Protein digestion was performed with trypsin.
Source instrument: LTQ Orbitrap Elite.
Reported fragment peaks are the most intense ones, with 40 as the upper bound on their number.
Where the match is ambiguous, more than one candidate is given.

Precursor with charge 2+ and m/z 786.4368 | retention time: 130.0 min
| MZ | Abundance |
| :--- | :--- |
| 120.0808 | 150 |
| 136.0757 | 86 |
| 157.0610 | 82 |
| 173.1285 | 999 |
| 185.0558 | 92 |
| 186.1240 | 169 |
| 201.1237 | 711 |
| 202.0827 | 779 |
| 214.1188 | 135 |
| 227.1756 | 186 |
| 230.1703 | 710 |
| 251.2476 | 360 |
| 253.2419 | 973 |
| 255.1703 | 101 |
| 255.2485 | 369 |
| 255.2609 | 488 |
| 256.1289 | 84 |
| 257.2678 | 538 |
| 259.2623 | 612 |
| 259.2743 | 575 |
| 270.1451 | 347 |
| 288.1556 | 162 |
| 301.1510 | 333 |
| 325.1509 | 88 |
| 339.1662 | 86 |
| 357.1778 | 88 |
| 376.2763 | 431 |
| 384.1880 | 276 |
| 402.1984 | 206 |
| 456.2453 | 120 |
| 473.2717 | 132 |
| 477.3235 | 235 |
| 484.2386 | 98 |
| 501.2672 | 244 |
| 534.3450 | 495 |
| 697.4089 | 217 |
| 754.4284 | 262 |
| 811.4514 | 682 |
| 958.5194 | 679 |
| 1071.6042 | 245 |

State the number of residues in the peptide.
Its length is 13 residues.

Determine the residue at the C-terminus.
That is lysine (K).

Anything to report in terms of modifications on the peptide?
Yes, specifically a TMT 6/10/11-plex tag on K13.

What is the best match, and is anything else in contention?
SLSNVIFGGYGTK(+229.16) (99%)

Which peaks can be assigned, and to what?
y1: 376.2763
y2: 477.3235
y3: 534.3450
y4: 697.4089
y5: 754.4284
y6: 811.4514
y7: 958.5194
y8: 1071.6042
b2: 201.1237
b3: 288.1556
b4: 402.1984
b5: 501.2672
b3-H2O: 270.1451
b4-H2O: 384.1880
b5-NH3: 484.2386
a2: 173.1285
a5: 473.2717
int. NV-CO: 186.1240
int. SN: 202.0827
int. NV: 214.1188
int. SNV: 301.1510
imm(F): 120.0808
imm(Y): 136.0757
whole tag: 230.1703

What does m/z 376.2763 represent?
That's y1 at m/z 376.2763, in other words the last residue (K), charge 1+.

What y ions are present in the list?
y1, y2, y3, y4, y5, y6, y7 and y8.